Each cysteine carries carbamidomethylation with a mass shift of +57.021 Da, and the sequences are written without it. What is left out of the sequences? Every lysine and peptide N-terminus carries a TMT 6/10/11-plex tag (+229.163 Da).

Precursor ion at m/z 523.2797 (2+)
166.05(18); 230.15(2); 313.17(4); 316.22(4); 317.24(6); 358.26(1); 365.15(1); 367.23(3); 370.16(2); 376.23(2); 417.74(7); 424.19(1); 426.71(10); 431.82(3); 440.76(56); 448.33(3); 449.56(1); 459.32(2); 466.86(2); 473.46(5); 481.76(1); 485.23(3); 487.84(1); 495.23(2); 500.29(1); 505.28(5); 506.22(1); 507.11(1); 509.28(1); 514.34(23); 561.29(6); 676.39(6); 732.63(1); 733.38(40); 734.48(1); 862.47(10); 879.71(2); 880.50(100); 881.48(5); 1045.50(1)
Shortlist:
#1 FALDGFF, high
Theoretical neutral mass: 1044.5483 Da
Precursor error: -3.3 ppm
Cleavages seen: 5 of 6
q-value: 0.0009
Termini: one end was not made by the enzyme
Peak identities:
m/z 880.50: b6
m/z 733.38: b5
m/z 514.34: precursor-18^2+
m/z 166.05: y1
m/z 862.47: b6-18
m/z 561.29: b3
m/z 676.39: b4
m/z 881.48: b6 isotope
m/z 313.17: y2
m/z 485.23: y4
m/z 448.33: b2
m/z 370.16: y3
m/z 734.48: b5 isotope

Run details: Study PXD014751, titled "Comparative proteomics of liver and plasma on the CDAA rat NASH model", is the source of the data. Sample organism: Rattus norvegicus. The sample: strain: Han Wistar (RjHan:WI); time: 12 weeks on diet; diet: CDAA and CSAA animals mixed in one TMT plex. enzyme=trypsin. Fragmentation by CID; spectra measured on Orbitrap Fusion Lumos. Fragments were measured at unit resolution, so match them within 0.5 m/z.